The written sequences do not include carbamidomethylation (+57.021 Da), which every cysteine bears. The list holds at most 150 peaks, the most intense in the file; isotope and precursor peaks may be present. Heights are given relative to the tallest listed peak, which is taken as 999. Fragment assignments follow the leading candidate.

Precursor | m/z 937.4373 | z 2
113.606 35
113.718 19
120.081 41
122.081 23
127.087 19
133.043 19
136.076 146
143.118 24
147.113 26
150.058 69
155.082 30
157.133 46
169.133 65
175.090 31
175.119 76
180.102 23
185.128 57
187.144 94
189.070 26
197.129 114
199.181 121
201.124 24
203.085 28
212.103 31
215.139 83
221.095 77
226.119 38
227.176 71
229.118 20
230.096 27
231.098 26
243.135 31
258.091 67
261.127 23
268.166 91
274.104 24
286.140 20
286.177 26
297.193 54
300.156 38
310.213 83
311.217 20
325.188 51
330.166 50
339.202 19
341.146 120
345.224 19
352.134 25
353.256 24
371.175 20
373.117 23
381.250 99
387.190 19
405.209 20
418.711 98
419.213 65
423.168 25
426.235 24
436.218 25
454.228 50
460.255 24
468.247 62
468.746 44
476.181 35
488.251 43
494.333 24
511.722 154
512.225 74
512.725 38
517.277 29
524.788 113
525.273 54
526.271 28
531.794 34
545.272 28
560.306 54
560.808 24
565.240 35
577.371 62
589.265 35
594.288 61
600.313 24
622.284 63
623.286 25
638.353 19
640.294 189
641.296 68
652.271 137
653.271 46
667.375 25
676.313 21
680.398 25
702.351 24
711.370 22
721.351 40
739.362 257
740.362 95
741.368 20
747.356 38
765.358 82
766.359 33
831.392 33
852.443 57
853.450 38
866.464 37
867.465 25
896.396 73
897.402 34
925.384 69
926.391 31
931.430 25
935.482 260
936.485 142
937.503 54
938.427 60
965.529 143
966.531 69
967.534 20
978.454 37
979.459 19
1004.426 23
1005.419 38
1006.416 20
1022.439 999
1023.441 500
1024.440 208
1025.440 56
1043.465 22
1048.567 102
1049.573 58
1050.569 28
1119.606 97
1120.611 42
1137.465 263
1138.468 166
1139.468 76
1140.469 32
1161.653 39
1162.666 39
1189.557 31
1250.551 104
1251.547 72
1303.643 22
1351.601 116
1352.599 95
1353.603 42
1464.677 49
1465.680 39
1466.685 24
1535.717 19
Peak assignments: y1 +M 150.058, y2 +A 221.095, y3 +M 352.134, y9 896.396, y10 +F 1043.465, b2 +AM 203.085, b5 +SGE 476.181, b6 +L 589.265, b7 +L 702.351, b8 +E 831.392, b9 +F 978.454, b12 +PGG 1189.557, a2 175.090, imm F 120.081, imm Y 136.076, y9 isotope 897.402, b9 isotope 979.459
Interpretation: AMSGELLEFPGGIYGMAM
Conf.: 85%
Could also be: something unlisted - 15%
Elemental formula: C83H128N18O25S3
Precursor error: +7.5 ppm
Explained intensity: 8%
Backbone bonds with an ion: 10 of 17
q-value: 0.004
Protein: ATP synthase subunit alpha (atpA, A0A857DK31)
Position in protein: 47-64
Termini: one end was not made by the enzyme
Order not shown by the fragments: A1-M2, S3-E5, P10-G12, I13-G15

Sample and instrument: Protease used: trypsin. MS instrument: Orbitrap Exploris 480 | fragmentation: HCD.